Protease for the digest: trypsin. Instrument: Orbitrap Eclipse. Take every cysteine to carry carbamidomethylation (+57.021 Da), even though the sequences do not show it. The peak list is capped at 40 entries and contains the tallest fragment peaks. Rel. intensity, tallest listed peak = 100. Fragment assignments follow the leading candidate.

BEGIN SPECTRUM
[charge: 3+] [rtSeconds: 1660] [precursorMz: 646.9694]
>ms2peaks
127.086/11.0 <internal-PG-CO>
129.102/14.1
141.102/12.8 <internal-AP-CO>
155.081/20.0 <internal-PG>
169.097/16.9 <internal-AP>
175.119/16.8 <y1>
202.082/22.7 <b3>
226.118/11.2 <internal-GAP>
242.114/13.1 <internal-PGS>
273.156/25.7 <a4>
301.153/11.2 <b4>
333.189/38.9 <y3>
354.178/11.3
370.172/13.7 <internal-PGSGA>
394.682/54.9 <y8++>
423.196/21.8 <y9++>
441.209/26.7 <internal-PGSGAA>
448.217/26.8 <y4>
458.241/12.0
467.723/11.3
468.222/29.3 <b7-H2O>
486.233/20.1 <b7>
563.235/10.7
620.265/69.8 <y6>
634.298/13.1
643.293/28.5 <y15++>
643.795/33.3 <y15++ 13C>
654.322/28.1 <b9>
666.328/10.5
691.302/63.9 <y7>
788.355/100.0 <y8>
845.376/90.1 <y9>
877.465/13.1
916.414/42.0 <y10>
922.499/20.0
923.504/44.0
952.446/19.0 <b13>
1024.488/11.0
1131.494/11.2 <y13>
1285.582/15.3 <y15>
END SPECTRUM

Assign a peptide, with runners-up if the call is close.
SGGVGGAPAPGSGAAGPAGDDASR 0.99

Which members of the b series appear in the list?
b3, b4, b7, b9 and b13.

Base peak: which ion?
You are looking at y8 at m/z 788.355, which corresponds to the last 8 residues (PAGDDASR), charge 1+.